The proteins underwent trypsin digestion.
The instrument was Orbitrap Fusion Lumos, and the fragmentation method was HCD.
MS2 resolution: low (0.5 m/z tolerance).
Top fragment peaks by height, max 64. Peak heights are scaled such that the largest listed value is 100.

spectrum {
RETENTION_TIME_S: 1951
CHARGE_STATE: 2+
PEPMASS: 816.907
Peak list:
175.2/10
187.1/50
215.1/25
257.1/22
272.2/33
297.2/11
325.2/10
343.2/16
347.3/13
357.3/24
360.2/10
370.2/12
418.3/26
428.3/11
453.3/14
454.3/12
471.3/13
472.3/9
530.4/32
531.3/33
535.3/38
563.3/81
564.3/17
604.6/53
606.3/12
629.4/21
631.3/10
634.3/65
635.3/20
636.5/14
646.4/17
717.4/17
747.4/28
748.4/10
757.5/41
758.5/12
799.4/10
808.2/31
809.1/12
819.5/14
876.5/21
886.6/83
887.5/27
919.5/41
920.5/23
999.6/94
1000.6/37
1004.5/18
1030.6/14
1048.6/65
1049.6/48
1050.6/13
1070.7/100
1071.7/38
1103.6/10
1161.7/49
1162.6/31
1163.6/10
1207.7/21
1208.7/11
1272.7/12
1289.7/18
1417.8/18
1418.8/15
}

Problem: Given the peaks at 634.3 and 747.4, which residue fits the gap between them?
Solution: Spacing 113.1 -> leucine or isoleucine (L/I), residue mass 113.1.

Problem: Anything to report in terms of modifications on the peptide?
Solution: Yes (cyclisation to pyroglutamate on the N-terminus).

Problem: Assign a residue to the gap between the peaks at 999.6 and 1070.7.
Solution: The separation is 71.1, consistent with alanine (A) at residue mass 71.0.

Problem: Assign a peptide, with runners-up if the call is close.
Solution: {"(pyro)-QNAEHAIEQVGGQLR": "secure, 99%"}

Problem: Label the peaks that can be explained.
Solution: 175.2 [y1], 530.4 [y5], 629.4 [y6], 757.5 [y7], 886.6 [y8], 999.6 [y9], 1070.7 [y10], 1207.7 [y11], 604.6 [y11^2], 297.2 [b3], 563.3 [b5], 634.3 [b6], 747.4 [b7], 876.5 [b8], 1004.5 [b9], 1103.6 [b10], 535.3 [a5], 606.3 [a6], 808.2 [p-H2O^2], 564.3 [b5 M+1], 635.3 [b6 M+1], 748.4 [b7 M+1], 758.5 [y7 M+1], 887.5 [y8 M+1], 1000.6 [y9 M+1], 1071.7 [y10 M+1], 1208.7 [y11 M+1]

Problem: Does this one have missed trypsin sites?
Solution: Missed sites: 0.